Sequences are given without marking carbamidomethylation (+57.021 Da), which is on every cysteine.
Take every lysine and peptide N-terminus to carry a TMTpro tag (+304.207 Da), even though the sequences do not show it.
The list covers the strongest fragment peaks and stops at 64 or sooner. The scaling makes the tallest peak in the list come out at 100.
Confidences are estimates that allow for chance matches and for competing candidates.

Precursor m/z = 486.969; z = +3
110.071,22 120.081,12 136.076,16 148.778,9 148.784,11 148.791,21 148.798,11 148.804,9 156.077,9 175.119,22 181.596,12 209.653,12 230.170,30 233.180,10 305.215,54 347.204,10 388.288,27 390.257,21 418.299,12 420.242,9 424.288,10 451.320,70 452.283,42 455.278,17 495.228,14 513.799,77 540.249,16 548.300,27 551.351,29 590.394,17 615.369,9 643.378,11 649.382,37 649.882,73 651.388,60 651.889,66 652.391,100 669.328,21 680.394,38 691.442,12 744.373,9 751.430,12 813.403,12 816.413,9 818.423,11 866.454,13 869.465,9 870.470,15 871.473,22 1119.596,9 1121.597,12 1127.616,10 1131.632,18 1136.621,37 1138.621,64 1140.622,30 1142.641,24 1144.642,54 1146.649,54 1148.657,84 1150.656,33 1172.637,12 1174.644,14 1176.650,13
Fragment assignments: 451.320 -> y1, 390.257 -> y4²⁺, 452.283 -> b1, 551.351 -> b2, 680.394 -> b3, 751.430 -> b4, 590.394 -> y2-NH3, 691.442 -> y3-NH3, 424.288 -> a1, 120.081 -> immonium F, 305.215 -> whole tag
Putative IDs:
1. FVEATRK (confidence 0.95)
PTMs: only the fixed ones; Matched intensity: 19%; Bond coverage: 5 of 6; Source protein: 2-aminomuconic semialdehyde dehydrogenase (Aldh8a1, Q8BH00); Location: 307-313; Residues the ladder does not order: T5-R6

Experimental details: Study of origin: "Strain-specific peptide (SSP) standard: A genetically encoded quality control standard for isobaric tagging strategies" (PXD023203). Sample organism: Mus musculus. The sample: material: liver; mixed channels: liver from 8 mouse strains (129S1/SvImJ, A/J, C57BL/6J, CAST/EiJ, NOD/ShiLtJ, NZO/HlLtJ, PWK/PhJ, WSB/EiJ). Protease: trypsin. Tandem mass spectra were obtained on Orbitrap Eclipse by means of HCD fragmentation.